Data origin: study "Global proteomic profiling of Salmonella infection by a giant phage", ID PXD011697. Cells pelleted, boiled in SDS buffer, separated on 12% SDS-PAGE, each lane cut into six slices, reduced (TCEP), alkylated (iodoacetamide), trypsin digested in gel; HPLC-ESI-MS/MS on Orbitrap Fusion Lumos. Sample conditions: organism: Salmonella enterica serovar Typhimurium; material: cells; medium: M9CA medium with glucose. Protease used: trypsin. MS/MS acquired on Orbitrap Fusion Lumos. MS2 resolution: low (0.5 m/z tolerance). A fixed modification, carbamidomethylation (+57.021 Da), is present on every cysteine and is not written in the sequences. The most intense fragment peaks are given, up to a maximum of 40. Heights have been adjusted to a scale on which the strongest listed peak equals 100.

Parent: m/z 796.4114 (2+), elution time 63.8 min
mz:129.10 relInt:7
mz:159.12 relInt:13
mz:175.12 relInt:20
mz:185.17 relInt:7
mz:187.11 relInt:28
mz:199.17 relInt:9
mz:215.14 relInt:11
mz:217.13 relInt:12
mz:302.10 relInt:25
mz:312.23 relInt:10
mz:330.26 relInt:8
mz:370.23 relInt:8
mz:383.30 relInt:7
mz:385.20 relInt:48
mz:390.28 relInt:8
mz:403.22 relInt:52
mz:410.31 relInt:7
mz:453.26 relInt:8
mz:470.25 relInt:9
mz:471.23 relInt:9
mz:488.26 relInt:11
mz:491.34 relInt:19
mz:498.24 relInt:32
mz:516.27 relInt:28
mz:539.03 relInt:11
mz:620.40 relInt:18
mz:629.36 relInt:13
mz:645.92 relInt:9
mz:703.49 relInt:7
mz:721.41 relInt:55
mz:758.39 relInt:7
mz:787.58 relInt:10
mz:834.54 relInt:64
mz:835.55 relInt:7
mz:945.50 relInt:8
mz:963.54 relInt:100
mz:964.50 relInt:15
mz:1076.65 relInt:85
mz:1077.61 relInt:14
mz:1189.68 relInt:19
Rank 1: DADTLLELTETSKR
Certainty: 0.99
Elemental formula: C66H114N18O27 | Error: -1.2 ppm | Backbone bonds with an ion: 11 of 13 | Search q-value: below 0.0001 | Order not shown by the fragments: D1-A2, S12-K13
Assignments:
mz,ion
159.12,a2
175.12,y1
187.11,b2
302.10,b3
385.20,b4-18
390.28,y3
403.22,b4
488.26,a5
491.34,y4
498.24,b5-18
516.27,b5
539.03,y9^2
620.40,y5
629.36,b6
645.92,y11^2
721.41,y6
758.39,b7
787.58,p-18^2
834.54,y7
835.55,y7 M+1
945.50,y8-18
963.54,y8
964.50,y8 M+1
1076.65,y9
1077.61,y9 M+1
1189.68,y10